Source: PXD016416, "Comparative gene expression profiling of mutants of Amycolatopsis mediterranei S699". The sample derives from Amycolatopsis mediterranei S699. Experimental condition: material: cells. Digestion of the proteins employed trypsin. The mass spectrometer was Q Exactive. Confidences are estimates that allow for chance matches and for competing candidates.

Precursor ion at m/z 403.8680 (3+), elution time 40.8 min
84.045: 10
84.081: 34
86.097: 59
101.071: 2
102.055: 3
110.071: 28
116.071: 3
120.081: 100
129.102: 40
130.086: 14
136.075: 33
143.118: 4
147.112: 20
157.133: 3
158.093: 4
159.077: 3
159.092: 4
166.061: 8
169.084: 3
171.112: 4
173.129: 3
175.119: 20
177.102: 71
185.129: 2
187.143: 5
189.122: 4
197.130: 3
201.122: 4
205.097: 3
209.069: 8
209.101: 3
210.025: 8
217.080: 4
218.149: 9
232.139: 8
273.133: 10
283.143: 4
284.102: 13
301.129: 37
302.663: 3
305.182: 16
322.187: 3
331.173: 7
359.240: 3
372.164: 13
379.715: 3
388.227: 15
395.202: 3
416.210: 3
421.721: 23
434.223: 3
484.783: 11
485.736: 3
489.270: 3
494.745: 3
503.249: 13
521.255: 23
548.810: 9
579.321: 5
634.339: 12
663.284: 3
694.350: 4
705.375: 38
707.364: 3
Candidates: {"GFYHAISESAK": "99%"}
Modified residues: none
Formula: C55H80N14O17
Intensity explained: 77%
Backbone bonds with an ion: 9 of 10
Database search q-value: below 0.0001
From protein: Glycine dehydrogenase (decarboxylating) (gcvP, A0A9R0NTK0)
Species: Amycolatopsis mediterranei
Residues whose order the peaks leave open: G1-F2
Identified fragments: immonium E-H2O = 84.045; immonium K-NH3 = 84.081; immonium L/I = 86.097; immonium E = 102.055; immonium H = 110.071; immonium F = 120.081; y1-H2O = 129.102; y1-NH3 = 130.086; immonium Y = 136.075; y1 = 147.112; internal AI-CO = 157.133; internal SA = 159.077; a2 = 177.102; internal AI = 185.129; y2-NH3 = 201.122; b2 = 205.097; y4-NH3++ = 209.101; internal SE = 217.080; y2 = 218.149; internal YH-CO = 273.133; internal YH = 301.129; y3 = 305.182; internal HAI = 322.187; internal YHA = 372.164; y4-H2O = 416.210; y8++ = 421.721; y4 = 434.223; y9++ = 503.249; y5 = 521.255; y6 = 634.339; y7 = 705.375